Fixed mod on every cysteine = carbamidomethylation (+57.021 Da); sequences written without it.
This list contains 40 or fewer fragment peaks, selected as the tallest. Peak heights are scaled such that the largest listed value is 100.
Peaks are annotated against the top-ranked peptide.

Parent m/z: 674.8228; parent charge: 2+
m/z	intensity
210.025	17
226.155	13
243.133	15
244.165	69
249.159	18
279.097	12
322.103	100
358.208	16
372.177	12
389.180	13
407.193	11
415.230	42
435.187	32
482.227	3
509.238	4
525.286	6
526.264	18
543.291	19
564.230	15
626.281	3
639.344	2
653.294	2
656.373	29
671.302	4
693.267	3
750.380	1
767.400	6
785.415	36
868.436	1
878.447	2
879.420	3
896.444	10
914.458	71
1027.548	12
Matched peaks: y2-H2O+ (226.155); int(IE) (243.133); y2+ (244.165); b2+ (322.103); y3+ (358.208); int(IEE) (372.177); a3+ (407.193); y4+ (415.230); b3+ (435.187); y5-NH3+ (526.264); y5+ (543.291); b4+ (564.230); y6-NH3+ (639.344); y6+ (656.373); b5+ (693.267); y7-H2O+ (767.400); y7+ (785.415); y8-H2O+ (896.444); y8+ (914.458); y9+ (1027.548)
Call: [Carbamyl]-DYIEELQGNPK (confidence 90%)
Modified residues: carbamylation on the N-terminus | Chemical formula: C58H89N15O22 | Error: +0.3 ppm | Matched intensity: 86% | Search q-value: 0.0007 | Precursor neutral mass: 1347.631 Da

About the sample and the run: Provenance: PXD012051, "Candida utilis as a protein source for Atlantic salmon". The sample originates from Salmo salar. Sample conditions: material: blood plasma. Proteins were digested with trypsin. Measurements were performed with Q Exactive as the instrument.